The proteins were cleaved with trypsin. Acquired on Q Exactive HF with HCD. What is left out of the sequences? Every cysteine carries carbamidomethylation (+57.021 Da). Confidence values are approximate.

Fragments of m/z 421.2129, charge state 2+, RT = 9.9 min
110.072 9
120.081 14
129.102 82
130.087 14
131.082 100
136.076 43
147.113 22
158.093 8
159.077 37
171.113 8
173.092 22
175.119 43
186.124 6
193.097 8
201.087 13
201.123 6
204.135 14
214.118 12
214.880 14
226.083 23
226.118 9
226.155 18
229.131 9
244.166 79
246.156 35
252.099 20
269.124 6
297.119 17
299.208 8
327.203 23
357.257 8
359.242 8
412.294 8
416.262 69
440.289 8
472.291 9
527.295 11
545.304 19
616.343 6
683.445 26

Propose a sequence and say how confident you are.
[Gln->pyro-Glu]-QNAEGLAR (confident, 99%)

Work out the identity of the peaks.
175.12 -> y1 | 246.16 -> y2 | 359.24 -> y3 | 416.26 -> y4 | 545.30 -> y5 | 616.34 -> y6 | 226.08 -> b2 | 297.12 -> b3 | 158.09 -> y1-NH3 | 229.13 -> y2-NH3 | 527.30 -> y5-H2O | 269.12 -> a3